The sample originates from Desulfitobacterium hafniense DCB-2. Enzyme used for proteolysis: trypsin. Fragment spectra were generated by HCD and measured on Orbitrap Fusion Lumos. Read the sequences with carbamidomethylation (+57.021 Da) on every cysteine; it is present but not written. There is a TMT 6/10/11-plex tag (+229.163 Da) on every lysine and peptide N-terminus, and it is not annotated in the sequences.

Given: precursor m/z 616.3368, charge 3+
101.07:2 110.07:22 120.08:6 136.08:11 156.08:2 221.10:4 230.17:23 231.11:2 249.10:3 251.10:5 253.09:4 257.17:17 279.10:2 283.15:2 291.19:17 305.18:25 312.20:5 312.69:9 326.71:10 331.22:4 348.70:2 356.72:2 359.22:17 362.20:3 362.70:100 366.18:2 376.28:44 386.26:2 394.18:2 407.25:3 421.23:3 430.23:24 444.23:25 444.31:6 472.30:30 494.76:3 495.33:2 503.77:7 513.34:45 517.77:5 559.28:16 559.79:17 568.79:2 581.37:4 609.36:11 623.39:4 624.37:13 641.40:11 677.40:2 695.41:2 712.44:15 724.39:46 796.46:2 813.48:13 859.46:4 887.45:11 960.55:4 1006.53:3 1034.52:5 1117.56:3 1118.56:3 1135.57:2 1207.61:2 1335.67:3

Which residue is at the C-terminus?
Residue: lysine (K).

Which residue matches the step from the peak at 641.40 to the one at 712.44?
With a residue mass of 71.04, alanine (A) matches the gap of 71.04.

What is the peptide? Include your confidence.
ELHDYFTAQHK - 0.99

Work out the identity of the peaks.
- y1, 376.28
- y2, 513.34
- y2^2, 257.17
- y3, 641.40
- y4, 712.44
- y4^2, 356.72
- y5, 813.48
- y5^2, 407.25
- y6, 960.55
- b1, 359.22
- b2, 472.30
- b3, 609.36
- b3^2, 305.18
- b4, 724.39
- b4^2, 362.70
- b5, 887.45
- b5^2, 444.23
- b6, 1034.52
- b6^2, 517.77
- b7, 1135.57
- y2-H2O, 495.33
- y3-H2O, 623.39
- y3-NH3, 624.37
- y3-NH3^2, 312.69
- y4-NH3, 695.41
- y5-NH3, 796.46
- b7-H2O, 1117.56
- b7-H2O^2, 559.28
- a1, 331.22
- a2, 444.31
- a3, 581.37
- a5, 859.46
- a6, 1006.53
- internal DY-CO, 251.10
- internal HD, 253.09
- internal DY, 279.10
- internal LHD, 366.18
- immonium Q, 101.07
- immonium H, 110.07
- immonium F, 120.08
- immonium Y, 136.08
- intact tag, 230.17
- b7-H2O^2+i, 559.79
- b7-H2O+i, 1118.56